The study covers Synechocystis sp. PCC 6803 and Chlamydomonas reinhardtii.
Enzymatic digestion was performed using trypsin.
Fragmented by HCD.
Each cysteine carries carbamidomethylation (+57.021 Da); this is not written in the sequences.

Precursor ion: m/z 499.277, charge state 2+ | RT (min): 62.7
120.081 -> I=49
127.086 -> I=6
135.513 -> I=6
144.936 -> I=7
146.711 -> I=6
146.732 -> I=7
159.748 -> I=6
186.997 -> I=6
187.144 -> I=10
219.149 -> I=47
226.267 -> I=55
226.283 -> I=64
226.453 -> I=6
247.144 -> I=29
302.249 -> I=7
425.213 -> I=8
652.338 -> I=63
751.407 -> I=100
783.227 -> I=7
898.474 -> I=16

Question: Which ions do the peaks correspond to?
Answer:
120.081 → imm(F)
219.149 → a2
247.144 → b2
425.213 → y3
652.338 → y6
751.407 → y7
898.474 → y8

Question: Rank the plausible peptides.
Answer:
  VFVGGISYR - 99%

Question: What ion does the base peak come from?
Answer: That peak, m/z 751.407, is y7: the last 7 residues (VGGISYR), charge 1+.

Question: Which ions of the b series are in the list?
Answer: b2.